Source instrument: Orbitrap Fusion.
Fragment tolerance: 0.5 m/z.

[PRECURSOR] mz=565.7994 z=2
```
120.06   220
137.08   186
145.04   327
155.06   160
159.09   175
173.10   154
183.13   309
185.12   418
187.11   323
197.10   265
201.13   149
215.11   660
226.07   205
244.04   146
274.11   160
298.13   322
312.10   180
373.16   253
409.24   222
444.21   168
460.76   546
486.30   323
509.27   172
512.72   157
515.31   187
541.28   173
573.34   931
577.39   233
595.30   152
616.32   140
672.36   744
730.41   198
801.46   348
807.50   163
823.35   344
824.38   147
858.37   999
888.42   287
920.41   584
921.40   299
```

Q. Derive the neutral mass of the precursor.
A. The neutral mass is 1129.584 Da, from (m/z − 1.00728) × 2.

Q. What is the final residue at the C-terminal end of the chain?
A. Lysine, written K.

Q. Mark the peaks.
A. F immonium 120.06; y_1-H2O 137.08; y_1 155.06; a_2 215.11; y_2 226.07; b_3-H2O 312.10; y_3 or a_4 373.16; y_4 444.21; y_5 515.31; y_6 or b_6 616.32; y_7 730.41; y_8 801.46; y_9 888.42

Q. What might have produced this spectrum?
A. ELSANTAAFAK(+8)
Confidence in the match: 0.99
Other candidates: none

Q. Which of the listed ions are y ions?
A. y1, y2, y4, y5, y7, y8 and y9.

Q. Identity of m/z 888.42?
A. The annotation at m/z 888.42 is y_9, which stands for the last 9 residues (SANTAAFAK), charge 1+.

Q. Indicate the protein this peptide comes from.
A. Sorting nexin-2 (SNX2, O60749), residues 336 to 346.